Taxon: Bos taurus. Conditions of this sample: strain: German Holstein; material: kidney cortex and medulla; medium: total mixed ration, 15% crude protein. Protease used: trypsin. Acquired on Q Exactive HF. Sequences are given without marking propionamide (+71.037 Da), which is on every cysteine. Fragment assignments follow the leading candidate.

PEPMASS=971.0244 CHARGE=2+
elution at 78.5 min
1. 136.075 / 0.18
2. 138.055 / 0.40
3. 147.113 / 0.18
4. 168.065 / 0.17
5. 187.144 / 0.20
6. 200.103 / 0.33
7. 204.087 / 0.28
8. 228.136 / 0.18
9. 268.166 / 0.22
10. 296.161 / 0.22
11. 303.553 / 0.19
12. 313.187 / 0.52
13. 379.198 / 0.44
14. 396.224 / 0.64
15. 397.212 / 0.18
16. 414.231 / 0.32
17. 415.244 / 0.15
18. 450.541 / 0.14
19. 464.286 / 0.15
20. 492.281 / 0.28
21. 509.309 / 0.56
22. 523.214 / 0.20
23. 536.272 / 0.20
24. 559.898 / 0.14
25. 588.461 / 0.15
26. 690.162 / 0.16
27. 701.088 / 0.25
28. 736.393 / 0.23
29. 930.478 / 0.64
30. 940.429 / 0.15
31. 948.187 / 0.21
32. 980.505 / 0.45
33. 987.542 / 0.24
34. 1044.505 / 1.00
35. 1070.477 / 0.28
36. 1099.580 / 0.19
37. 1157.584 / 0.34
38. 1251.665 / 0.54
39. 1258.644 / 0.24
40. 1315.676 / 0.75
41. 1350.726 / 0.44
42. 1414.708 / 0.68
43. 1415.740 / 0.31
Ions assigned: {"y1 +K": 147.11, "y4 +M[Oxidation]LE": 536.27, "y8": 1044.51, "y9 +L": 1157.58, "y10 +T": 1258.64, "y11 +G": 1315.68, "y12 +V": 1414.71, "b2 +QA": 200.10, "b3 +L": 313.19, "b4 +T": 414.23, "y8-CH4SO": 980.51, "y11-CH4SO": 1251.67, "y12-CH4SO": 1350.73, "b3-NH3": 296.16, "b4-H2O": 396.22, "b4-NH3": 397.21, "b5-H2O": 509.31, "imm Y": 136.08}
Interpretation: QALTIVGTLPFTYM[Oxidation]LEK (0.99)
Calculated monoisotopic mass: 1940.0329 Da
Precursor error: +0.7 ppm
Share of listed intensity explained: 57%
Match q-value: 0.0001
Protein: Angiotensin-converting enzyme 2 (ACE2, Q58DD0)
Residues: 441-457
Order taken from the database: Q1-A2, P10-Y13, M14-E16